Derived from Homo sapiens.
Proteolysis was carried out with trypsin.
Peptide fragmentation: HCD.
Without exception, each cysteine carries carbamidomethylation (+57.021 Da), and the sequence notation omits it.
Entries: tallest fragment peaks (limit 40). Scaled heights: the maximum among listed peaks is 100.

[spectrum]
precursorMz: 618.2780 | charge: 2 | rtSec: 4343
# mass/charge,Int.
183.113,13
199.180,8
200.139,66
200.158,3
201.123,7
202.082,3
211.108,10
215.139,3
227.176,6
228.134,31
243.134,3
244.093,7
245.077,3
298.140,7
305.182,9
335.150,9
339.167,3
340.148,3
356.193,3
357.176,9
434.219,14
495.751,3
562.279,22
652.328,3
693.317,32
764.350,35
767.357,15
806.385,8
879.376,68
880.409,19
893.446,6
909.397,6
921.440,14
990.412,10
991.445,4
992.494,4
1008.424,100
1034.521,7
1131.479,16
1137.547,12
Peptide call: NLQ[Deamidated]DAMQVCR - 99%
Modifications: deamidation on Q3
Calculated monoisotopic mass: 1234.5434 Da
Cleavages seen: 7 of 9
From protein: T-complex protein 1 subunit gamma (CCT3, P49368)
Protein positions: 390-399
Precursor neutral mass: 1234.541 Da
Ion assignments: y8 at 1008.42 | y7 at 879.38 | a2 at 200.14 | y6 at 764.35 | y5 at 693.32 | b2 at 228.13 | y4 at 562.28 | y3 at 434.22 | y8-H2O at 990.41 | b2-NH3 at 211.11 | b3 at 357.18 | y2 at 335.15 | b3-H2O at 339.17 | LQ[Deamidated] internal at 243.13 | Q[Deamidated]D internal at 245.08 | b3-NH3 at 340.15 | LQ[Deamidated]-CO internal at 215.14